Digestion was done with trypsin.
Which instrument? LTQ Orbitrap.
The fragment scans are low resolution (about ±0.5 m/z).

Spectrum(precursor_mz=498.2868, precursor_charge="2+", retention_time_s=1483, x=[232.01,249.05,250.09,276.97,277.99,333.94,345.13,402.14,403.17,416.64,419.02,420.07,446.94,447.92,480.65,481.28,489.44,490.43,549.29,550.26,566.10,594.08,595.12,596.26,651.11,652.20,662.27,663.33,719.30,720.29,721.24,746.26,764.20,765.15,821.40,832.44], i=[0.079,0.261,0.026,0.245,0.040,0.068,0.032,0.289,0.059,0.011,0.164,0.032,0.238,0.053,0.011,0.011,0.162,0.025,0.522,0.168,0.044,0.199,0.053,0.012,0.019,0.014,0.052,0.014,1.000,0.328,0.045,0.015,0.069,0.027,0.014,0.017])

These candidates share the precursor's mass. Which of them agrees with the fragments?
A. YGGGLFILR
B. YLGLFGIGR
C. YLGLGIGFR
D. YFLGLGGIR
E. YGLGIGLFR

Which one? B, YLGLFGIGR.

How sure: confident
Fragment matches:
m/z 232.01: y2
m/z 345.13: y3
m/z 402.14: y4
m/z 549.29: y5
m/z 662.27: y6
m/z 719.30: y7
m/z 276.97: b2
m/z 333.94: b3
m/z 446.94: b4
m/z 594.08: b5
m/z 764.20: b7
m/z 821.40: b8
m/z 249.05: a2
m/z 489.44: prec-H2O++
m/z 403.17: y4 isotope
m/z 447.92: b4 isotope
m/z 550.26: y5 isotope
m/z 595.12: b5 isotope
m/z 663.33: y6 isotope
m/z 720.29: y7 isotope
m/z 765.15: b7 isotope